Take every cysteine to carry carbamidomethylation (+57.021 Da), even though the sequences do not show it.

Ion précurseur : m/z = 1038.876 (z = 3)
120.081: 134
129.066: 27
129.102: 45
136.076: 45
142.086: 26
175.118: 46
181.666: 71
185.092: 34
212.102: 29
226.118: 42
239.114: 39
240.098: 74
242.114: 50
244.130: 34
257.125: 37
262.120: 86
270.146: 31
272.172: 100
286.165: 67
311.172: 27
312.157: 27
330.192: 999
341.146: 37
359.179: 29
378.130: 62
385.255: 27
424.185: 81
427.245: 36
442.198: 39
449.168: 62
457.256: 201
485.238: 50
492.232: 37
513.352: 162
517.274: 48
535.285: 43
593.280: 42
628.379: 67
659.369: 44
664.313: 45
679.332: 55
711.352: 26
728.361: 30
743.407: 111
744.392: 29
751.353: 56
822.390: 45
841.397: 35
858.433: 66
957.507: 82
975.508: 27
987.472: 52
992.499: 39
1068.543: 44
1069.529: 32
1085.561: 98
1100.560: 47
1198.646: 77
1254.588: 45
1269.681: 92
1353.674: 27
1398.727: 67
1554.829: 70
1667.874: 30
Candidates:
  QQTTSTVTSALISELGVEAIQVDDDKLPR: 99%
Formula: C132H224N36O50 | Calculated monoisotopic mass: 3113.6092 Da | Share of listed intensity explained: 33% | Source protein: DNA primase (dnaG, P9WNW1) | Residues: 546-574 | Species: Mycobacterium tuberculosis
Fragment assignments: 175.118: y1; 239.114: b2-H2O; 240.098: b2-NH3; 257.125: b2; 272.172: y2; 341.146: b3-NH3; 385.255: y3; 442.198: b4-NH3; 513.352: y4; 628.379: y5; 728.361: b7-H2O; 743.407: y6; 858.433: y7; 957.507: y8; 987.472: b10-H2O; 1068.543: y9-NH3; 1085.561: y9; 1100.560: b11-H2O; 1198.646: y10; 1269.681: y11; 1398.727: y12; 1554.829: y14

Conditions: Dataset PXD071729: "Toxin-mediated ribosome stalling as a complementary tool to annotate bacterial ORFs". The biological material was derived from Mycobacterium tuberculosis H37Rv. Peptides were generated by digestion with trypsin. Instrument: Orbitrap Eclipse.